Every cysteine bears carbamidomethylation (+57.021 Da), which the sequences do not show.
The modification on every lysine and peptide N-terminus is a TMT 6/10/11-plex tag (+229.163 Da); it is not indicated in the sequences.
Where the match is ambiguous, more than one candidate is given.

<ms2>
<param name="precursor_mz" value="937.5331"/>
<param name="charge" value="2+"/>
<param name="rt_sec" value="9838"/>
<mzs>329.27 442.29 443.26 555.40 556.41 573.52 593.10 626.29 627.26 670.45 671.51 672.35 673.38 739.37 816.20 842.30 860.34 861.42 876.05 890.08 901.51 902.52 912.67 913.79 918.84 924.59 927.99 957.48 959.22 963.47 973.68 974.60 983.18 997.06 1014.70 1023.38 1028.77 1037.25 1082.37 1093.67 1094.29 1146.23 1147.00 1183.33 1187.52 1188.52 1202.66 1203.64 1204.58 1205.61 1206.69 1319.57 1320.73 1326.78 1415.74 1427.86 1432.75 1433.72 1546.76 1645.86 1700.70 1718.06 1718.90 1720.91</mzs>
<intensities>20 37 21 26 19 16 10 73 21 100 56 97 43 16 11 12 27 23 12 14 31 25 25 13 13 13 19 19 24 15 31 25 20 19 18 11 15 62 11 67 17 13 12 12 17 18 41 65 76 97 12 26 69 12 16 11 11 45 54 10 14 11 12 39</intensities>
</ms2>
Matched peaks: 670.45 b4 | 672.35 y6 | 1204.58 y10 | 671.51 b4 isotope | 673.38 y6 isotope | 1202.66 b8 | 442.29 b2 | 973.68 b6 | 901.51 y8 | 1319.57 y11 | 555.40 b3 | 329.27 b1 | 1415.74 y12-NH3 | 1432.75 y12
Likeliest peptide: VLIDW[+3.9949]INDVLVGER
Probability correct: 0.90
Mods: oxidation to kynurenine on W5
Chemical formula: C82[13C]4H141N20[15N]O25
Taxon: Homo sapiens
Neutral mass: 1873.052 Da
Stretches of unproven order: W5-I6, N7-D8, V9-R14

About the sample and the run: The sample was taken from Homo sapiens. Experimental condition: fraction: 18. Protease for the digest: trypsin. Spectra were acquired by CID fragmentation; the instrument was Orbitrap Fusion Lumos. Fragment tolerance: 0.5 m/z.